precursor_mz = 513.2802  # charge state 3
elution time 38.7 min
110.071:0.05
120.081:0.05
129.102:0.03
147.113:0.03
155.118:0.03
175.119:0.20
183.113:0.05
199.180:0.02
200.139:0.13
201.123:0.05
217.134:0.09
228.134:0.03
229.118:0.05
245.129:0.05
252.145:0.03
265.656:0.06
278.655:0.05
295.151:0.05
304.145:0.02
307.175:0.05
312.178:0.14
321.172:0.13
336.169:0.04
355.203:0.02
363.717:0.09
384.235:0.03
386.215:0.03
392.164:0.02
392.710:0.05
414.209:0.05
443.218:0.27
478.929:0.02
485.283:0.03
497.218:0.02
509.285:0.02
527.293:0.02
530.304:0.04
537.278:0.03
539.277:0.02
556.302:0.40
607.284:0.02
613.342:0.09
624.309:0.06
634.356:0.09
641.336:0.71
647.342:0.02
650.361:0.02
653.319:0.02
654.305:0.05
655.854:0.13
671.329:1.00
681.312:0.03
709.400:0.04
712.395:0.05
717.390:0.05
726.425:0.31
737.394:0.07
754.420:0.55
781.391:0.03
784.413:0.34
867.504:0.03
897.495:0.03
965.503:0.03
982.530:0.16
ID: NIREQIIDLMHR (almost certain, 99%)
Mods: none
Molecular formula: C65H112N22O19S
Precursor error: -0.5 ppm
Backbone bonds with an ion: 10 of 11
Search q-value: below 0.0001
Order taken from the database: E4-Q5
Annotated peaks:
110.071:0.05 Imm-H
120.081:0.05 none
129.102:0.03 none
147.113:0.03 none
155.118:0.03 none
175.119:0.20 y1
183.113:0.05 none
199.180:0.02 none
200.139:0.13 a2
201.123:0.05 int ID-CO
217.134:0.09 none
228.134:0.03 b2
229.118:0.05 int ID
245.129:0.05 none
252.145:0.03 none
265.656:0.06 none
278.655:0.05 y4++
295.151:0.05 y2-NH3
304.145:0.02 none
307.175:0.05 none
312.178:0.14 y2
321.172:0.13 b5++
336.169:0.04 y5++
355.203:0.02 none
363.717:0.09 none
384.235:0.03 b3
386.215:0.03 none
392.164:0.02 none
392.710:0.05 y6++
414.209:0.05 int REQ
443.218:0.27 y3
478.929:0.02 none
485.283:0.03 none
497.218:0.02 int DLMH
509.285:0.02 none
527.293:0.02 int IREQ
530.304:0.04 none
537.278:0.03 none
539.277:0.02 y4-NH3
556.302:0.40 y4
607.284:0.02 none
613.342:0.09 a5
624.309:0.06 b5-NH3
634.356:0.09 none
641.336:0.71 b5
647.342:0.02 y10-NH3++
650.361:0.02 none
653.319:0.02 y5-H2O
654.305:0.05 y5-NH3
655.854:0.13 y10++
671.329:1.00 y5
681.312:0.03 none
709.400:0.04 none
712.395:0.05 y11++
717.390:0.05 none
726.425:0.31 a6
737.394:0.07 b6-NH3
754.420:0.55 b6
781.391:0.03 none
784.413:0.34 y6
867.504:0.03 b7
897.495:0.03 y7
965.503:0.03 b8-NH3
982.530:0.16 b8

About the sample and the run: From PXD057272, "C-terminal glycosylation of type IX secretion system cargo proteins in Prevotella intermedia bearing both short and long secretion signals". The sample analysed here came from Prevotella intermedia ATCC 25611 = DSM 20706. Recorded for this sample: strain: ATCC 25611; medium: brain-heart infusion and tryptic soy broth with hemin, vitamin K and cysteine; time: 24 h growth. Digestion of the proteins employed trypsin. Acquisition was done on Orbitrap Fusion Lumos.